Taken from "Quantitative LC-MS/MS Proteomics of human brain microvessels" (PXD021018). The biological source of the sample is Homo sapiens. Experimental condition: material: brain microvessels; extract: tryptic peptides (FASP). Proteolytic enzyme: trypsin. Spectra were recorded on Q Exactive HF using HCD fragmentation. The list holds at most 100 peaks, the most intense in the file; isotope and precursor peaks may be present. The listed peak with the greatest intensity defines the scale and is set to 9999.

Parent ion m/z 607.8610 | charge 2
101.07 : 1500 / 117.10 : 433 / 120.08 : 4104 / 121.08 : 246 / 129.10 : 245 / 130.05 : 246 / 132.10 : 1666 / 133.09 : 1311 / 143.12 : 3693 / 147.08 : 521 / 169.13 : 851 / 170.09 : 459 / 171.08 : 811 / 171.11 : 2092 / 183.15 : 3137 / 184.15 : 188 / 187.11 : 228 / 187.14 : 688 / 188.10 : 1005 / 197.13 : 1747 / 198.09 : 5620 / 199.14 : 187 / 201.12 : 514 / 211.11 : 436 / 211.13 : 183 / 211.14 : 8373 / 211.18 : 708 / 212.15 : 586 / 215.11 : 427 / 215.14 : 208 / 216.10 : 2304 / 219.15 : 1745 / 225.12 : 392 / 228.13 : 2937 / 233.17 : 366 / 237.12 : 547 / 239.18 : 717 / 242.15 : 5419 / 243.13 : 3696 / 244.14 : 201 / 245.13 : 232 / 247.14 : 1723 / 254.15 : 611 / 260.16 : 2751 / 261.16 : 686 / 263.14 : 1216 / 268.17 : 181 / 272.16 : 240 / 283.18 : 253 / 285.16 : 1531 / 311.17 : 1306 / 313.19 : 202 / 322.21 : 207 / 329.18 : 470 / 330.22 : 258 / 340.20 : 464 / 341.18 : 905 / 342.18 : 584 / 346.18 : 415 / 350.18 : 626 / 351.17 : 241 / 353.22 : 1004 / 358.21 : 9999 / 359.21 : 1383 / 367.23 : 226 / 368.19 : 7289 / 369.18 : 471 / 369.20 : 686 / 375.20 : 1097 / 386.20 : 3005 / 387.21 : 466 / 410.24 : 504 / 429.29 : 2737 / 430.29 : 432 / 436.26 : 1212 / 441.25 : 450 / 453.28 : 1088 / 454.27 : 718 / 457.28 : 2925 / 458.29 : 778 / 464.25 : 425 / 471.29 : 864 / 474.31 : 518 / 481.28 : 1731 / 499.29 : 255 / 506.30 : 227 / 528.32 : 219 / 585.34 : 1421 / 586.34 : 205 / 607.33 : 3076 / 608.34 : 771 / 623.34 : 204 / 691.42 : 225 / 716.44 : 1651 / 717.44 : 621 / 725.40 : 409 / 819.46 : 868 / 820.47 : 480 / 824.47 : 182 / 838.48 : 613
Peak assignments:
ion	m/z
y1 +L	132.10
y2 +Q	260.16
y4 +FV	506.30
y6 +PL	716.44
b2 +GL	171.11
b3 +N	285.16
b4 +T	386.20
b5 +I	499.29
y2-H2O	242.15
y2-NH3	243.13
b4-H2O	368.19
b4-NH3	369.18
b5-H2O	481.28
b7-H2O	691.42
b8-H2O	838.48
a2	143.12
a5	471.29
int. LNT-H2O	311.17
int. LNT	329.18
int. PLF	358.21
int. FVQ	375.20
int. PLFV	457.28
int. PLFVQ	585.34
imm Q	101.07
imm F	120.08
imm F isotope	121.08
y2-NH3 isotope	244.14
y2 isotope	261.16
int. PLF isotope	359.21
b4-H2O isotope	369.20
b4 isotope	387.21
int. PLFV isotope	458.29
int. PLFVQ isotope	586.34
y6 isotope	717.44
Best candidate: GLNTIPLFVQL (confidence 99%)
PTMs: none | Elemental formula: C58H95N13O15 | Calculated mass: 1213.7071 Da | Precursor mass error: +0.3 ppm | Bond coverage: 7 of 10 | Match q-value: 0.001 | Protein match: Catenin beta-1 (CTNNB1, P35222) | Observed mass: 1213.707 Da | Residues the ladder does not order: G1-L2, P6-L7, F8-V9